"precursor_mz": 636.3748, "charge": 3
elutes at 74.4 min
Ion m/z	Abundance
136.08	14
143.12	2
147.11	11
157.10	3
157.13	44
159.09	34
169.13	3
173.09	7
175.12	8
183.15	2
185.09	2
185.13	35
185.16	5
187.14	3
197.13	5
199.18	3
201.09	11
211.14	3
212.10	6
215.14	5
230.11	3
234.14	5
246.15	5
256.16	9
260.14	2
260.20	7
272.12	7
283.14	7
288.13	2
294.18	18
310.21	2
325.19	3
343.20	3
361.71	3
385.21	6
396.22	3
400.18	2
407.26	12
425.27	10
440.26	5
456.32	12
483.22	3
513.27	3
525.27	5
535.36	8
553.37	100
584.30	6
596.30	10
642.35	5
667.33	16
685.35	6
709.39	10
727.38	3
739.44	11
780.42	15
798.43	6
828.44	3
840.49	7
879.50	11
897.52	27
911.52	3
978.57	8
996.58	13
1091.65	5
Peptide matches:
- ALAEAGATIIVGTWPPVLK: secure
PTMs: none; Chemical formula: C90H147N21O24; Theoretical neutral mass: 1906.0928 Da; Bond coverage: 15 of 18; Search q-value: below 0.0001; Organism: Phaeodactylum tricornutum
Annotation: y1 = 147.11, int VG = 157.10, a2 = 157.13, immonium W = 159.09, int PV-CO = 169.13, int AT = 173.09, b2 = 185.13, int TI-CO = 187.14, int PV = 197.13, int AE = 201.09, int GAT-H2O = 212.10, int TI = 215.14, int GAT = 230.11, b3 = 256.16, int TW-CO = 260.14, y2 = 260.20, int AEA = 272.12, int TW = 288.13, int PPV = 294.18, int PVL = 310.21, int GATI = 343.20, y6-NH3 2+ = 361.71, b4 = 385.21, int PPVL = 407.26, y8-H2O 2+ = 440.26, y4 = 456.32, b6 = 513.27, y5 = 553.37, b7 = 584.30, b8-H2O = 667.33, b8 = 685.35, y6 = 739.44, b9-H2O = 780.42, b9 = 798.43, y7 = 840.49, y8-H2O = 879.50, y8 = 897.52, b10 = 911.52, y9-H2O = 978.57, y9 = 996.58, y10-H2O = 1091.65

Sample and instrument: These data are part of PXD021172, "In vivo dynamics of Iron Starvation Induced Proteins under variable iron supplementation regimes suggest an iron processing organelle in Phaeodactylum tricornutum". The sample was obtained from Phaeodactylum tricornutum. Sample details: material: cells. Proteolytic enzyme: trypsin. Tandem mass spectra were obtained on Q Exactive Plus.